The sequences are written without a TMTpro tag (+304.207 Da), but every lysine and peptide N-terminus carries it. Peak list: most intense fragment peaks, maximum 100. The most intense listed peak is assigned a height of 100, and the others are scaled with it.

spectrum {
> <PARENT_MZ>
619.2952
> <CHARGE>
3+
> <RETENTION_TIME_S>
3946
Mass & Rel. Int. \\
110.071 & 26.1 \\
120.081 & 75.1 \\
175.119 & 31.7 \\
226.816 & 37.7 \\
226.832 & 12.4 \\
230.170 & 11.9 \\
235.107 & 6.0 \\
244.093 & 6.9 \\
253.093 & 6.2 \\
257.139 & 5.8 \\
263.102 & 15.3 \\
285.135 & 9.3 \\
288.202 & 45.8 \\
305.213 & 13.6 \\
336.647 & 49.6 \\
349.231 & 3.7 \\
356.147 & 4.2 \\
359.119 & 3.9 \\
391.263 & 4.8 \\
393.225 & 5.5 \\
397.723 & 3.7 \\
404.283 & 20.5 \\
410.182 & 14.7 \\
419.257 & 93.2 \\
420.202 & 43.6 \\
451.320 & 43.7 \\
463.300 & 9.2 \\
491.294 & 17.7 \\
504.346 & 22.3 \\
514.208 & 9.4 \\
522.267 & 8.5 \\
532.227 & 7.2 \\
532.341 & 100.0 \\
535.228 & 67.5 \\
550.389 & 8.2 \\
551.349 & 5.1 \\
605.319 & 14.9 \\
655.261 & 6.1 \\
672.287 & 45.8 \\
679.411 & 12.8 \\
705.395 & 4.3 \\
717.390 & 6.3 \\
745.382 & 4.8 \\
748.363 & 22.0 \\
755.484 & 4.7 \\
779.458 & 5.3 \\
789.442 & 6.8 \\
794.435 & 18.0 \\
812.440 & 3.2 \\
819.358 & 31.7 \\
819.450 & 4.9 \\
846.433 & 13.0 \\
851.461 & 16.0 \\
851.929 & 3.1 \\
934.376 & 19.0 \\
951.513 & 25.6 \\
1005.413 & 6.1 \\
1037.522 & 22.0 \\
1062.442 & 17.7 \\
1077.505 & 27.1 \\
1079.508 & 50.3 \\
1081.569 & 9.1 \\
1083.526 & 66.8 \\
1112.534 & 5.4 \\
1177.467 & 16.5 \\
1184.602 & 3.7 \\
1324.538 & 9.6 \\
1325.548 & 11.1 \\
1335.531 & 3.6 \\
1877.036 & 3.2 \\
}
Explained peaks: H immonium 110.071; F immonium 120.081; y1 175.119; internal FD-CO 235.107; internal DGA 244.093; internal HD 253.093; internal FH-CO 257.139; internal FD 263.102; internal FH 285.135; intact tag 305.213; y5^2+ 336.647; internal DGAD 359.119; a1 391.263; y6^2+ 410.182; b1 419.257; y3 420.202; a2 504.346; b2 532.341; y4 535.228; y5-NH3 655.261; y5 672.287; b3 679.411; b4 794.435; y6 819.358; b5 851.461; y7 934.376; y8 1005.413; b7 1037.522; y9 1062.442; y10 1177.467; y11 1324.538; y11 iso1 1325.548
Possible identities:
* NIFDGADFHDMNR: likely, 65%
* NLFDGADFHDMNR: long shot, 35%

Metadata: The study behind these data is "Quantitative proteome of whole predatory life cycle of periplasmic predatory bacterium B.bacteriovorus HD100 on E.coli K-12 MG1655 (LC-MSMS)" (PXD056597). The sample is from Bdellovibrio bacteriovorus HD100. Experimental condition: strain: HD100 and K-12 MG1655; material: cell pellet; genotype: wild type; medium: Ca/HEPES buffer. The peptides come from proteins digested with trypsin. Tandem mass spectra were obtained on Orbitrap Fusion Lumos.